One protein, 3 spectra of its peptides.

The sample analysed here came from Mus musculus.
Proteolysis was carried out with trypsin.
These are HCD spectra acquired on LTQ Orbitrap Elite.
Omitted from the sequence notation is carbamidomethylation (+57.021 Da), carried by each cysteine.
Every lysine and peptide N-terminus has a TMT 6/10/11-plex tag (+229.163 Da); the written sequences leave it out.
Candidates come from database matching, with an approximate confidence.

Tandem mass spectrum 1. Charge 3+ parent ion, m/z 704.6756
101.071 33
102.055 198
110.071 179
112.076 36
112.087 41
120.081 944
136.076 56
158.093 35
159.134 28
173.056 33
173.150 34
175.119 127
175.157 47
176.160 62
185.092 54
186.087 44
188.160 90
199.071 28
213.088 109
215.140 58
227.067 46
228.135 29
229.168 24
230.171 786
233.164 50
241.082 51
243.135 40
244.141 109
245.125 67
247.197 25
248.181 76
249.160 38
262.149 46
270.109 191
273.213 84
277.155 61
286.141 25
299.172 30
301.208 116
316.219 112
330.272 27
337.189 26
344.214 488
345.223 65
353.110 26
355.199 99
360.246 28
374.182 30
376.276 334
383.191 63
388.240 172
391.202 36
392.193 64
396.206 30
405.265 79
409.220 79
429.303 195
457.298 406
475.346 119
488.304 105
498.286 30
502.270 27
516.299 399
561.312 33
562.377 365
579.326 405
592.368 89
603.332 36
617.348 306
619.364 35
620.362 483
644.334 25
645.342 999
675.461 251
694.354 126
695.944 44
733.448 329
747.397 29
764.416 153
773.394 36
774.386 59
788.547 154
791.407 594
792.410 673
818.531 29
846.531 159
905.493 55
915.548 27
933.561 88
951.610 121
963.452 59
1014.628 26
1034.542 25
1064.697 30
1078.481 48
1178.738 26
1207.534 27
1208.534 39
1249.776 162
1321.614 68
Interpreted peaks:
ion	m/z
immonium Q	101.07
immonium E	102.06
immonium R-NH3	112.09
immonium F	120.08
y1-NH3	158.09
DG internal	173.06
y1	175.12
DP-CO internal	185.09
DP internal	213.09
LE-CO internal	215.14
cleaved tag	230.17
LE internal	243.14
y2-H2O	244.14
y2-NH3	245.13
y2	262.15
GDP internal	270.11
a1	273.21
DGL internal	286.14
b1	301.21
a2	360.25
PDGL internal	383.19
b2	388.24
y3-NH3	392.19
y7++	396.21
y3	409.22
a3	488.30
b3-H2O	498.29
b3	516.30
y5-H2O	561.31
y5	579.33
a4	617.35
b4	645.34
y6	694.35
a5	764.42
y7-H2O	773.39
y7	791.41
b5	792.41
b6	905.49
y9	963.45
b7	1034.54
y10	1078.48
y11	1207.53
y11 isotope	1208.53
b10	1321.61
Best candidate: ASQEFLEDGDPDGLFSR
Estimated confidence: 0.99
Close rivals: -
Looks chimeric with: NLYIISVK/2 at m/z 704.45, with y1 376.28, b2 457.30, y2 475.35, y3 562.38, b3 620.36, y4 675.46, b4 733.45, y5 788.55, b5 846.53, b6 933.56, y6 951.61, y7 1064.70

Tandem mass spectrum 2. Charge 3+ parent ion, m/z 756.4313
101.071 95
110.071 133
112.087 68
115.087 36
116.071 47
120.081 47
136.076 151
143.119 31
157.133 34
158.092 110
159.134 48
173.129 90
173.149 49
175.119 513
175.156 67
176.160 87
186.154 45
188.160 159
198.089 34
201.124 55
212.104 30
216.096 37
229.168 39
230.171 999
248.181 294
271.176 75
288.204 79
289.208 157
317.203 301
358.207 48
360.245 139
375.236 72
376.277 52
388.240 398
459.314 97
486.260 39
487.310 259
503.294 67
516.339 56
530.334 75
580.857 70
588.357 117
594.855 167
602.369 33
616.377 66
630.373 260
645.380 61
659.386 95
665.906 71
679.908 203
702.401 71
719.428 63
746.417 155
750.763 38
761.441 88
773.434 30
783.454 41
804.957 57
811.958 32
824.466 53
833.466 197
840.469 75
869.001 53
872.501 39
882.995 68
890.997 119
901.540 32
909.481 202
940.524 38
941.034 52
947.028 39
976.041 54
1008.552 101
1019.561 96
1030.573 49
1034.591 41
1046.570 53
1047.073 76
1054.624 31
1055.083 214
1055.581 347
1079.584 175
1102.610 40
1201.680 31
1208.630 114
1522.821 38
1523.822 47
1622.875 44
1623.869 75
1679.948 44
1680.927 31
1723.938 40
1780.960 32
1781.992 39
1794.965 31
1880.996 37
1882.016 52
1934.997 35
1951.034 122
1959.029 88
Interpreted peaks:
ion	m/z
immonium Q	101.07
immonium R-NH3	112.09
immonium Y	136.08
y1-NH3	158.09
VT-CO internal	173.13
y1	175.12
QS-H2O internal	198.09
VT internal	201.12
QS internal	216.10
cleaved tag	230.17
y2-NH3	271.18
y2	288.20
a1	289.21
b1	317.20
y3-NH3	358.21
a2	360.25
y3	375.24
b2	388.24
a3	459.31
b3	487.31
y4	503.29
b7++	530.33
b4	588.36
b8++	594.86
y5	602.37
b9++	630.37
b5	645.38
y6	659.39
b10++	679.91
b6	702.40
y7	746.42
p-NH3+++	750.76
b11++	761.44
y12++	783.45
b12++	804.96
y13++	811.96
b13-H2O++	824.47
b13++	833.47
y14++	840.47
b14++	883.00
y15++	891.00
y8	909.48
y16++	940.52
y16++ isotope	941.03
b15++	947.03
y17++	976.04
y9	1008.55
y10	1079.58
y11	1208.63
Best candidate: SAVTGGKEAVYSGVQSLR
Estimated confidence: 0.99
Close rivals: -

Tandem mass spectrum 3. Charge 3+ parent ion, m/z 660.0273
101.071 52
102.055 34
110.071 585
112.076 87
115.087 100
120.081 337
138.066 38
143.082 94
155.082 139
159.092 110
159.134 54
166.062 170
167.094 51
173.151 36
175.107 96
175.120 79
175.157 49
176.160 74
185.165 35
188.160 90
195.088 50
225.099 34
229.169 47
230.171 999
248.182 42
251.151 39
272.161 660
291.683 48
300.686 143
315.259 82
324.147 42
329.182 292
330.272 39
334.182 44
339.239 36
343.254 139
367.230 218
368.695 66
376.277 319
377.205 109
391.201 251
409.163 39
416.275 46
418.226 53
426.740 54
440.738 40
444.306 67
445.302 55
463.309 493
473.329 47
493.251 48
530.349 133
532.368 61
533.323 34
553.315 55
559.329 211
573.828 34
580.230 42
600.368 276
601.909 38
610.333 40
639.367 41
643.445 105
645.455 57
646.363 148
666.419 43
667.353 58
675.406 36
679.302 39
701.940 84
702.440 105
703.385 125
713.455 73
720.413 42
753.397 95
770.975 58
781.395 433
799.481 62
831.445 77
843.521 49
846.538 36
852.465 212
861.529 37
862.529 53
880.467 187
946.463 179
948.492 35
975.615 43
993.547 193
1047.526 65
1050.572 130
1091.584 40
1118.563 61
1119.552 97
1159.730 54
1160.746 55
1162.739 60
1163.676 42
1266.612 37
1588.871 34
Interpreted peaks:
ion	m/z
immonium Q	101.07
immonium H	110.07
immonium F	120.08
cleaved tag	230.17
y3-H2O++	291.68
y3++	300.69
a1	315.26
b1	343.25
y1	376.28
b2	444.31
y2-H2O	445.30
y2	463.31
b3	559.33
y3	600.37
b4	646.36
b5	703.39
y4	713.46
b6	831.45
b7	946.46
b8	1047.53
b9	1118.56
Best candidate: ITDSGQDTAFLHSK
Estimated confidence: 0.99
Close rivals: -

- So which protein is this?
  Zinc finger CCCH-type antiviral protein 1 (Zc3hav1, Q3UPF5).

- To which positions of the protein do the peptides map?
  ASQEFLEDGDPDGLFSR (323-339), ITDSGQDTAFLHSK (444-457), SAVTGGKEAVYSGVQSLR (498-515).

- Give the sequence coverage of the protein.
  They cover 49 of 946 residues (5%).